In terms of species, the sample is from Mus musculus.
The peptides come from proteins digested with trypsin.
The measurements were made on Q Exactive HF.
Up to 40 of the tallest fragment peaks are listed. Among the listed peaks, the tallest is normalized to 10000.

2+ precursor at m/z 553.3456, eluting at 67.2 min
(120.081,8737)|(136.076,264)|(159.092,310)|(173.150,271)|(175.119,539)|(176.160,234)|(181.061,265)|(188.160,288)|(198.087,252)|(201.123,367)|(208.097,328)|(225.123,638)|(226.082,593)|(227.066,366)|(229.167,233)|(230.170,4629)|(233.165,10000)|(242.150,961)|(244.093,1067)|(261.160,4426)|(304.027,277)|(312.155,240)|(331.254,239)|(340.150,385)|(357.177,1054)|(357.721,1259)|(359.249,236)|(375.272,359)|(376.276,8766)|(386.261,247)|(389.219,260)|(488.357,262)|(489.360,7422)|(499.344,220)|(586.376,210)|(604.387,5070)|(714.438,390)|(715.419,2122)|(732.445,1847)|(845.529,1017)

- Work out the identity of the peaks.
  {"376.276": "y1", "489.360": "y2", "604.387": "y3", "732.445": "y4", "845.529": "y5", "261.160": "b2", "359.249": "y1-NH3", "586.376": "y3-H2O", "714.438": "y4-H2O", "715.419": "y4-NH3", "357.721": "y4-H2O^2+", "233.165": "a2", "242.150": "int LQ", "244.093": "int QD", "357.177": "int LQD", "389.219": "int FLQ", "120.081": "immonium F", "230.170": "tag ion"}

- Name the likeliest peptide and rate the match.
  {"IFLQDIK[+229.1629]": 0.99}